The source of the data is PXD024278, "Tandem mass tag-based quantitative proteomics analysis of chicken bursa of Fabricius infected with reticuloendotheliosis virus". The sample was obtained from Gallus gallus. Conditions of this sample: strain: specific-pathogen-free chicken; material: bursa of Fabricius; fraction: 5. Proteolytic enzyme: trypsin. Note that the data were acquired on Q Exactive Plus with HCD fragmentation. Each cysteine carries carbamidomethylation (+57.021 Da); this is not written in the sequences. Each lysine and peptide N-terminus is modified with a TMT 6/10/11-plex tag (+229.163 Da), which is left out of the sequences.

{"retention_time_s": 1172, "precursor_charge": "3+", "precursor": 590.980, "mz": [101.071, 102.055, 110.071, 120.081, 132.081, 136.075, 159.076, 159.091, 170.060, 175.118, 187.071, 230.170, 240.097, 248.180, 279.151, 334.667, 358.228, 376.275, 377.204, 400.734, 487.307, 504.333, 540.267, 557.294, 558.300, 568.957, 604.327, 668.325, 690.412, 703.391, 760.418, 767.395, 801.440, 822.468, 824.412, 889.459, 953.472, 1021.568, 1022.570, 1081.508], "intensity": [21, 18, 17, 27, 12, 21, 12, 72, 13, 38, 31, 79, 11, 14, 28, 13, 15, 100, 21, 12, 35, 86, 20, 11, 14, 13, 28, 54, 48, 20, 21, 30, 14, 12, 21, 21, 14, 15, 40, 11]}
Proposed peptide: M[+15.9949]YQVGEQWQK
Chance of being right: 99%
Modifications: oxidation on M1 | Molecular formula: C74[13C]8H125N17[15N]2O22S | Backbone bonds with an ion: 8 of 9 | From protein: Fibronectin (FN1, P11722) | Protein's organism: Gallus gallus | Measured neutral mass: 1769.918 Da | Residues the ladder does not order: E6-Q7
Peak assignments: 101.071 imm. Q, 102.055 imm. E, 136.075 imm. Y, 159.076 internal-GE-CO, 159.091 imm. W, 187.071 internal-GE, 230.170 cleaved tag, 376.275 y1, 377.204 b1, 487.307 y2-NH3, 504.333 y2, 540.267 b2, 604.327 b3-CH4SO, 668.325 b3, 690.412 y3, 703.391 b4-CH4SO, 760.418 b5-CH4SO, 767.395 b4, 801.440 y4-NH3, 824.412 b5, 889.459 b6-CH4SO, 1081.508 b7